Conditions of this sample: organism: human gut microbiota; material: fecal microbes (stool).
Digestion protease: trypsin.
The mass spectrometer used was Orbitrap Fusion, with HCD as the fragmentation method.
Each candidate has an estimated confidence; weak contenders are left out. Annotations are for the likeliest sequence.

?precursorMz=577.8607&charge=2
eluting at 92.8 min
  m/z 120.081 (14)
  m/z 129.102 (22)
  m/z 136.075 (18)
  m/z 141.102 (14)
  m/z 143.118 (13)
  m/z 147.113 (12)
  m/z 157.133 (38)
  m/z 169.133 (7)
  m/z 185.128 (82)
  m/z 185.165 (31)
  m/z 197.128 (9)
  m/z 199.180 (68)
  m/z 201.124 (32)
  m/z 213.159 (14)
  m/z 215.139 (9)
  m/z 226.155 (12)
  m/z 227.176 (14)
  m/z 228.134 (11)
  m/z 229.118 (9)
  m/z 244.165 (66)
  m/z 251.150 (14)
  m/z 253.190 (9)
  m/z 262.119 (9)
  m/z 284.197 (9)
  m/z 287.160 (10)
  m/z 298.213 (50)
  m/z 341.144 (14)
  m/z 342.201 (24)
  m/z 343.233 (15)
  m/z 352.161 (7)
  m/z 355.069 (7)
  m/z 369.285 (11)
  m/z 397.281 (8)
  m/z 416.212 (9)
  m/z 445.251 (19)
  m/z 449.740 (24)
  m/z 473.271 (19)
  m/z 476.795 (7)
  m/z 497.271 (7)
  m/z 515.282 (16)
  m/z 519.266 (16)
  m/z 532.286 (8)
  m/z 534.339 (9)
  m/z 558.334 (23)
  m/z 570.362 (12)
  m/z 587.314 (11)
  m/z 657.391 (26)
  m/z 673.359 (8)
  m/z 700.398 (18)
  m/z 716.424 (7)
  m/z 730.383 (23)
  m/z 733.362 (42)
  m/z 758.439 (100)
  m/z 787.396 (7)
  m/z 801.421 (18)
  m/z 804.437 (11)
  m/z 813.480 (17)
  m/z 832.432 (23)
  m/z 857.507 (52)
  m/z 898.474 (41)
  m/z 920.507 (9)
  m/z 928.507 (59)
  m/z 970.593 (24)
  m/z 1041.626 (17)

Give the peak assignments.
147.113 -> y1 | 244.165 -> y2 | 343.233 -> y3 | 570.362 -> y6 | 657.391 -> y7 | 758.439 -> y8 | 857.507 -> y9 | 970.593 -> y10 | 1041.626 -> y11 | 185.128 -> b2 | 298.213 -> b3 | 397.281 -> b4 | 129.102 -> y1-H2O | 226.155 -> y2-H2O | 476.795 -> y10-H2O++ | 157.133 -> a2 | 369.285 -> a4 | 228.134 -> int GGI | 284.197 -> int ALV

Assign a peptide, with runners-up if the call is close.
IALVTSGGIVPK
Conf.: 0.99